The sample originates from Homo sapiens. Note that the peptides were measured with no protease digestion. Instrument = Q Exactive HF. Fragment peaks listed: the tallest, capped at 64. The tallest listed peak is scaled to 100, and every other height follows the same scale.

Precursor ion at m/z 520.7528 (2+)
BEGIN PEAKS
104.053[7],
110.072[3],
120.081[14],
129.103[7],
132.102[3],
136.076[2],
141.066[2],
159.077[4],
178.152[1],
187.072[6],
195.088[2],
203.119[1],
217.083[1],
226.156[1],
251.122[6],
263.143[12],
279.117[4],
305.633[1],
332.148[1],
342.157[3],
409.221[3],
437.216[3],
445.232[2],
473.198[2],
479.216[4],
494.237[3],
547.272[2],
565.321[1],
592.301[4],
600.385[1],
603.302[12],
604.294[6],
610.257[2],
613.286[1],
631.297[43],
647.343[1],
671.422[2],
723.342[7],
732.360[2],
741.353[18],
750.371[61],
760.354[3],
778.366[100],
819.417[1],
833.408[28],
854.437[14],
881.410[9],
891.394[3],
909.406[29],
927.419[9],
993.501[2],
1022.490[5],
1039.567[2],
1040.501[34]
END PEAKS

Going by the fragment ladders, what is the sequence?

The precursor sits at m/z 520.7528 with charge 2+, so the neutral mass is 1039.491 Da.

The y series goes from the C-terminus, and its starting value is water plus a proton (19.018):
y1 132.102: +113.084 = L/I
y2 263.143: +131.041 = M
y4 547.272: +284.129 = possibly F + H
y5 604.294: +57.022 = G
y6 741.353: +137.059 = H
y7 854.437: +113.084 = L/I
Beyond the last y ion, up to the whole peptide (MH+): 186.06 = possibly W, or A + D, or E + G

b ladder as read from the N-terminus, with a proton (1.007) as the base:
b(n) 187.072: +186.065 = possibly W, or A + D, or E + G
b(n) 437.216: +250.144 = possibly H + L/I
b(n) 494.237: +57.021 = G
b(n) 631.297: +137.060 = H
b(n) 778.366: +147.069 = F
b(n) 909.406: +131.040 = M
End of the b ladder to MH+ - H2O: 113.08 = L/I

The steps fix {186.065}LHGHFML, where a mass stands for residues that they leave open. L = Leu or Ile.

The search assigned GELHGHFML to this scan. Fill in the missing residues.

186.065 Da is GE, whose residues add up to 186.064.
Whole peptide: calculated 1039.491 Da, measured 1039.491.

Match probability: 99%
What each peak is: 104.053 immonium M | 110.072 immonium H | 120.081 immonium F | 132.102 y(1) | 159.077 a(2) | 187.072 b(2) | 195.088 internal HG | 251.122 internal FM-CO | 263.143 y(2) | 279.117 internal FM | 332.148 internal HGH | 342.157 internal GHF | 409.221 a(4) | 437.216 b(4) | 445.232 internal LHGH | 473.198 internal GHFM | 479.216 internal HGHF | 494.237 b(5) | 547.272 y(4) | 603.302 a(6) | 604.294 y(5) | 613.286 b(6)-H2O | 631.297 b(6) | 741.353 y(6) | 750.371 a(7) | 760.354 b(7)-H2O | 778.366 b(7) | 854.437 y(7) | 881.410 a(8) | 891.394 b(8)-H2O | 909.406 b(8) | 1040.501 precursor